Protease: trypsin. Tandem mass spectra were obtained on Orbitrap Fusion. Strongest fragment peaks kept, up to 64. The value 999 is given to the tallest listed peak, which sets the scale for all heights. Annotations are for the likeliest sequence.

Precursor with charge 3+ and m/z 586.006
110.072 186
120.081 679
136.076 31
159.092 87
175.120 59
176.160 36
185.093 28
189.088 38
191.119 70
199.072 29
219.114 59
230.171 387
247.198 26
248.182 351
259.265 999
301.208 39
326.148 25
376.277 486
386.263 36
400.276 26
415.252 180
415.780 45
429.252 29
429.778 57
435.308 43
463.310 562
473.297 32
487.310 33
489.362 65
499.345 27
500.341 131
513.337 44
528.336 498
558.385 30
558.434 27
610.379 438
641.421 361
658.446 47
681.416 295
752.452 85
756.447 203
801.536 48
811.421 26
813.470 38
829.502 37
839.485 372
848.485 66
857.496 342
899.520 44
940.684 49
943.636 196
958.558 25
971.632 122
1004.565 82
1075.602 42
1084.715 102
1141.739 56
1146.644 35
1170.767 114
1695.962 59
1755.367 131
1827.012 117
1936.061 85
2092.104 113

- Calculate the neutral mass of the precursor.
  The neutral mass is 1754.996 Da, from (m/z − 1.00728) × 3.

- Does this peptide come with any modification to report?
  Yes, it bears a TMT 6/10/11-plex tag on the N-terminus, deamidation on N5 and a TMT 6/10/11-plex tag on K12.

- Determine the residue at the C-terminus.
  Lysine, written K.

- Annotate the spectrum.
  376.277	y1
463.310	y2
610.379	y3
681.416	y4
752.452	y5
899.520	y6
301.208	b1
415.252	b2
528.336	b3
641.421	b4
756.447	b5
857.496	b6
1004.565	b7
1075.602	b8
1146.644	b9
839.485	b6-H2O
500.341	a3
829.502	a6
191.119	int. FA-CO
219.114	int. FA
120.081	imm F
230.171	cleaved tag

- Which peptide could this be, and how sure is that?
  (tmt)-ANLIN(deam)TFAAFSK(tmt) (near certain, 99%)

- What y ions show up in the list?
  y1, y2, y3, y4, y5 and y6.

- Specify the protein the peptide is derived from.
  Putative NAD(P)H nitroreductase YfhC (yfhC, O31571), residues 67 to 78.